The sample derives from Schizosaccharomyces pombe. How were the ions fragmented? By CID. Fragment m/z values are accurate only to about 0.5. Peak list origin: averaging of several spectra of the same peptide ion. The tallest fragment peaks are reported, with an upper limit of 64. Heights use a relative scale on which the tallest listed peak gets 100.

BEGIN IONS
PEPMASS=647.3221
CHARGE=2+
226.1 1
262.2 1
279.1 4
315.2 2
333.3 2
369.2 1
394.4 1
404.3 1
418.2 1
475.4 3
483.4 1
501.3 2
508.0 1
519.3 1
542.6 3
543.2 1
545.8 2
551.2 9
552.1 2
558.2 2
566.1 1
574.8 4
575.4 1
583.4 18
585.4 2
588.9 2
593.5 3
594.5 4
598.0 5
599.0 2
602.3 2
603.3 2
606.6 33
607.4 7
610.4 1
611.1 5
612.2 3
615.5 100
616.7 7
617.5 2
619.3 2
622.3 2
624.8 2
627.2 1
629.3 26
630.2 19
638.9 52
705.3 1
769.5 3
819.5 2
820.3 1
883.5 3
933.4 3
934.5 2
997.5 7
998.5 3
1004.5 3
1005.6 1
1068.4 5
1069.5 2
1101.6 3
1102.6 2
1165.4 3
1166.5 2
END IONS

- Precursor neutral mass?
  1292.630 Da, i.e. (m/z − 1.00728) × 2.

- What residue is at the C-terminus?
  R (arginine).

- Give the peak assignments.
  475.4 = y4 | 622.3 = y5 | 769.5 = y6 | 883.5 = y7 | 997.5 = y8 | 1068.4 = y9 | 583.4 = y10^2 | 819.5 = b7 | 279.1 = b3-H2O | 1101.6 = b10-H2O | 551.2 = b10-H2O^2 | 998.5 = y8+i | 1069.5 = y9+i

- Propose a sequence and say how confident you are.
  1) KPANNFM(ox)ATQR - 99%